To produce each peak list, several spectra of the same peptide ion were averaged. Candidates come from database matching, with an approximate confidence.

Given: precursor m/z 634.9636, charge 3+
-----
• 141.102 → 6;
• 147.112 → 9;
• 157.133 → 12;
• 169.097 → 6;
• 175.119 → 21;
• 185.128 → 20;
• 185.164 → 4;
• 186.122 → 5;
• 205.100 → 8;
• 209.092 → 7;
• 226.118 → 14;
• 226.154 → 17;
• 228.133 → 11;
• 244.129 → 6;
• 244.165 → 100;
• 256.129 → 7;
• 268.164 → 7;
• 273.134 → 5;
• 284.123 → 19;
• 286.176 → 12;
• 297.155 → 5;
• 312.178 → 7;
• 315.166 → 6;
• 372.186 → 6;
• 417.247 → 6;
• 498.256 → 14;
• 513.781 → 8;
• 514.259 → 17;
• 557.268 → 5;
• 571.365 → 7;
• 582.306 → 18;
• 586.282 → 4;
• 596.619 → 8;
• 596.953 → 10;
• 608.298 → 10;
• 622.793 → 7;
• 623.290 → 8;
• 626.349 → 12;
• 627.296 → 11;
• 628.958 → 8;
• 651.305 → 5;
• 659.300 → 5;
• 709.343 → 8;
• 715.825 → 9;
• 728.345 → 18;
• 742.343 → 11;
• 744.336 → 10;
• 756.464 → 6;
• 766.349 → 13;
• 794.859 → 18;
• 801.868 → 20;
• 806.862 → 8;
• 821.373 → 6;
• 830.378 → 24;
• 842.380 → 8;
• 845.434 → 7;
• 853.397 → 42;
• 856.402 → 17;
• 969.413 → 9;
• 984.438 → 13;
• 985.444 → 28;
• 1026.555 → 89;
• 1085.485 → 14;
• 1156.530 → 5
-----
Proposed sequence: DKATGE[Carbamidomethyl]MKEQTEWHR (0.50); alternatively DKATGEM[Carbamidomethyl]KEQTEWHR (0.45)
The peaks do not settle the modification site.
From protein: Single-stranded DNA-binding protein (ssb, P0AGE0) | Species: Escherichia coli
Matched peaks for the first candidate: 175.119 -> y1; 312.178 -> y2; 498.256 -> y3; 627.296 -> y4; 728.345 -> y5; 856.402 -> y6; 985.444 -> y7; 557.268 -> y8++; 622.793 -> y9++; 715.825 -> y10++; 744.336 -> y11++; 794.859 -> y12++; 830.378 -> y13++; 596.619 -> y14+++; 244.129 -> b2; 315.166 -> b3; 659.300 -> b6; 821.373 -> y13-H2O++; 226.118 -> b2-H2O; 297.155 -> b3-H2O; 628.958 -> prec-H2O+++; 596.953 -> y14+++ M+1; 623.290 -> y9++ M+1

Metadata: The sample analysed here came from Escherichia coli. Precursors were fragmented using HCD.